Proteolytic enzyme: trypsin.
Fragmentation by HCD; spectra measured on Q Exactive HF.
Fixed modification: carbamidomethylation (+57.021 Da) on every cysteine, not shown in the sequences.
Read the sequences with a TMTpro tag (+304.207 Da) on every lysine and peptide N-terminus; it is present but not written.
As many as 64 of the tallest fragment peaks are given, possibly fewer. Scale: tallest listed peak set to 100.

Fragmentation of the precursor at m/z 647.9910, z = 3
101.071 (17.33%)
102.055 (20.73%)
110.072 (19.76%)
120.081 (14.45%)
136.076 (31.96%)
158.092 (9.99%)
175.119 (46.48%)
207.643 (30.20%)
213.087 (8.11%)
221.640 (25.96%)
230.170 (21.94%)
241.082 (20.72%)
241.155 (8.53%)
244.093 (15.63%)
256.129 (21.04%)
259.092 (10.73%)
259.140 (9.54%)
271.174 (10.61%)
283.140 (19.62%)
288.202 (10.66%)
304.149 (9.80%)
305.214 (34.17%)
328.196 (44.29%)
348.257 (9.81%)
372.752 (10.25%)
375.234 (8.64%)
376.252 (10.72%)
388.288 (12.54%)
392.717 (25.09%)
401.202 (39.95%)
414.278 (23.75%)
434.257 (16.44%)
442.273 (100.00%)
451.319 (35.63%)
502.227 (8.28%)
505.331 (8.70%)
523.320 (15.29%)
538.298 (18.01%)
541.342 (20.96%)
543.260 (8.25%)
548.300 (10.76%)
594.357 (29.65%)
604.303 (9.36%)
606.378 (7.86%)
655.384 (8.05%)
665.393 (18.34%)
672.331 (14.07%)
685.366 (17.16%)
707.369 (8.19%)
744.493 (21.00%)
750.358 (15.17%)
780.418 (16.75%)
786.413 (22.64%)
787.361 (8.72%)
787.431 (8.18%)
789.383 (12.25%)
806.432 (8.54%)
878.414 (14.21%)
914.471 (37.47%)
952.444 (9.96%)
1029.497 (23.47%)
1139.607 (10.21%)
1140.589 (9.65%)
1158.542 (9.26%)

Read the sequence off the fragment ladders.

The 3+ precursor at m/z 647.9910 corresponds to a neutral mass of 1940.951 Da.

Series: y; read from: C-terminus; start: water plus a proton (19.018):
y1 175.119: +156.101 = R
y3 375.234: +200.115 = a gap that fits L/I + S, or T + V (order open)
y4 538.298: +163.064 = Y
y5 685.366: +147.068 = F
y6 786.413: +101.047 = T
y(n) 914.471: +128.058 = a gap that fits Q, or A + G (order open)
y(n) 1029.497: +115.026 = D
y(n) 1158.542: +129.045 = E
End of the y ladder to MH+: 783.42 = a gap (residues unknown)

Start at 1.007 (a proton) and follow the b series from the N-terminus:
b1 442.273: +441.266 = H with the terminal +304.21
b2 541.342: +99.069 = V
b3 655.384: +114.042 = N

From b 655.384, y 1158.542 and the neutral mass: 129.04 = E

These steps get as far as HVNEED<gap 128.058>TFY<gap 200.115>R, leaving the gaps open.

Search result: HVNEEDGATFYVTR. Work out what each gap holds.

- GA: calculated 128.059, observed 128.058
- VT: calculated 200.116, observed 200.115
Whole peptide: calculated 1940.955 Da, measured 1940.951.

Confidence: 0.99
Labelled peaks: 175.12 [y1], 375.23 [y3], 538.30 [y4], 685.37 [y5], 786.41 [y6], 914.47 [y8], 1029.50 [y9], 1158.54 [y10], 442.27 [b1], 221.64 [b1^2], 541.34 [b2], 271.17 [b2^2], 655.38 [b3], 328.20 [b3^2], 392.72 [b4^2], 543.26 [b7^2], 158.09 [y1-NH3], 259.14 [y2-NH3], 414.28 [a1], 241.08 [int. EE-H2O], 244.09 [int. NE], 259.09 [int. EE], 102.06 [Imm-E], 110.07 [Imm-H], 120.08 [Imm-F], 136.08 [Imm-Y], 305.21 [tag ion]